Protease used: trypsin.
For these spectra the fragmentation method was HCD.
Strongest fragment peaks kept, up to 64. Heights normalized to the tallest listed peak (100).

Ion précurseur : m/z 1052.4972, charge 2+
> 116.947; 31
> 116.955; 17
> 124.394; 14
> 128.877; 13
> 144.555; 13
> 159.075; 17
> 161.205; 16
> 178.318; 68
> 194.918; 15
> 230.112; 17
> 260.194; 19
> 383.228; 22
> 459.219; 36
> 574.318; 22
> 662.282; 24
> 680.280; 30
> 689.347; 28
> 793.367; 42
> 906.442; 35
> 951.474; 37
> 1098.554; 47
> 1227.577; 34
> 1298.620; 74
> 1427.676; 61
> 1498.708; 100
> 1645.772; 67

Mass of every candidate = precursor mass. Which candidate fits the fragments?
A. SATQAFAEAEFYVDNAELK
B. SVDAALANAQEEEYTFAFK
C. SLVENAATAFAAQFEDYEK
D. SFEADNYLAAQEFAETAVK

The answer is SATQAFAEAEFYVDNAELK, option A. Counting the matched b and y ions gives 12 for A, 0 for B, 0 for C and 0 for D.

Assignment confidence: 99%
Fragment annotation:
y13: 1498.708
y11: 1298.620
y14: 1645.772
y12: 1427.676
y9: 1098.554
y8: 951.474
b5: 459.219
y10: 1227.577
y6: 689.347
y5: 574.318
y2: 260.194
internal-TQ: 230.112
b2: 159.075